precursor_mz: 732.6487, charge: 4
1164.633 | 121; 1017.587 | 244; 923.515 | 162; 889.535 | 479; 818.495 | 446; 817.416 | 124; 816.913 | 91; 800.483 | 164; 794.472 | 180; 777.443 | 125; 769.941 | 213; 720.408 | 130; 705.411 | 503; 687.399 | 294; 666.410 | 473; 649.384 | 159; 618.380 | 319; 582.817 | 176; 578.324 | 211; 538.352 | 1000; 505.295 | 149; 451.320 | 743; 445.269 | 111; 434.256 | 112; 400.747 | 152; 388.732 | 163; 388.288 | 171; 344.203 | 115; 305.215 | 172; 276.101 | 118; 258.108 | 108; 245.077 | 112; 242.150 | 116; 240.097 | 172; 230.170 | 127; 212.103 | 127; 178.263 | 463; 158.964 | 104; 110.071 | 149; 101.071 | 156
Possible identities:
  (+304.21)-EALSLAQM(+15.99)QEQTLQLEQQSK(+304.21), almost certain, 99%
PTMs: a TMTpro tag on the N-terminus, oxidation on M8 and a TMTpro tag on K20
Calculated mass: 2926.5567 Da
Precursor mass error: +3.1 ppm
Bond coverage: 13 of 19
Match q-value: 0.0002
Source protein: ATPase family AAA domain-containing protein 3A (Atad3a, Q925I1)
Residues: 72-91
Taxon: Mus musculus
Assignments:
538.35,y2+
451.32,y1+
705.41,b4+
889.54,b6+
666.41,y3+
818.50,b5+
618.38,b3+
687.40,b4-H2O+
1017.59,b7+
794.47,y4+
240.10,int QE-H2O
305.22,whole tag
800.48,b5-H2O+
388.73,y4-H2O++
923.52,y5+
649.38,y3-NH3+
101.07,immonium Q
505.30,b2+
777.44,y4-NH3+
1164.63,b8+
276.10,int QM(+15.99)
242.15,int LQ
434.26,b1+
258.11,int QE

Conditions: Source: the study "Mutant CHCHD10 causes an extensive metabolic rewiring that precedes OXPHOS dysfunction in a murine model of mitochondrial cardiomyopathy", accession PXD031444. The sample was prepared from Mus musculus. The sample: material: heart. The peptides come from proteins digested with trypsin. Mass spectrometer: Orbitrap Fusion Lumos. Fragmentation method: HCD.